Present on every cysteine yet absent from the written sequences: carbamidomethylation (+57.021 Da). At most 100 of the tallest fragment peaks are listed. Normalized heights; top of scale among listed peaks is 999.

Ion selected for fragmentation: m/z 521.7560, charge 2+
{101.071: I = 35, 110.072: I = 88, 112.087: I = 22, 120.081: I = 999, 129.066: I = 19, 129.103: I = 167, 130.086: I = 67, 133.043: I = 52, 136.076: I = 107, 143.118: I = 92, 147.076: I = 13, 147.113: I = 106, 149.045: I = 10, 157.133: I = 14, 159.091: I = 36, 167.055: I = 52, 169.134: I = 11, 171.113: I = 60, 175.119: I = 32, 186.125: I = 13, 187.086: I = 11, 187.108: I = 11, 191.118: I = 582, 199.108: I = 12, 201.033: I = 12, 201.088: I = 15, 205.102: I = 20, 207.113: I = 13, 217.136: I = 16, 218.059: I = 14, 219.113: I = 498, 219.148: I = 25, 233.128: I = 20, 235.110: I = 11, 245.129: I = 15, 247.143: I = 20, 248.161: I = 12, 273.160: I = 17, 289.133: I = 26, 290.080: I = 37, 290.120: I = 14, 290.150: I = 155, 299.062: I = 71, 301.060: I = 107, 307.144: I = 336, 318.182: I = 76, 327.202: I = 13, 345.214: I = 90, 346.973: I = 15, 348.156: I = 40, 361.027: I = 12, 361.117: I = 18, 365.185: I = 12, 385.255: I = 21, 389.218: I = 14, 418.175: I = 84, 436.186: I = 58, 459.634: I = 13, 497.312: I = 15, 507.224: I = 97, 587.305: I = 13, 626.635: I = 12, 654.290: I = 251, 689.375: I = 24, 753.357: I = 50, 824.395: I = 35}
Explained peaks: immonium F = 120.081 | y1-H2O = 129.103 | y1-NH3 = 130.086 | immonium C(cam) = 133.043 | internal AV-CO = 143.118 | y1 = 147.113 | internal AV = 171.113 | a2 = 191.118 | internal AE = 201.088 | b2 = 219.113 | internal VF-CO = 219.148 | internal VF = 247.143 | y2-H2O = 289.133 | internal EC = 290.080 | y2-NH3 = 290.120 | b3 = 290.150 | y2 = 307.144 | internal FAV = 318.182 | internal FAE = 348.156 | internal AEC = 361.117 | b4 = 389.218 | y3-H2O = 418.175 | y3 = 436.186 | y4 = 507.224 | y5 = 654.290 | y6 = 753.357 | y7 = 824.395
Assignment: AFAVFAECK, 0.99
Calculated mass: 1041.4954 Da
Mass error: +2.0 ppm
Intensity explained: 79%
Backbone bonds with an ion: 7 of 8
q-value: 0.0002
Source protein: Cholinephosphate cytidylyltransferase/choline kinase (TPE_0059, S5ZJ69)
Precursor neutral mass: 1041.497 Da
Order not shown by the fragments: A1-F2

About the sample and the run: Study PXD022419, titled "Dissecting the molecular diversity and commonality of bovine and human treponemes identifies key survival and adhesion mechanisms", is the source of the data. Conditions of this sample: organism: Treponema pedis; material: cell pellet. Proteins were cut into peptides with trypsin. Measured on Q Exactive.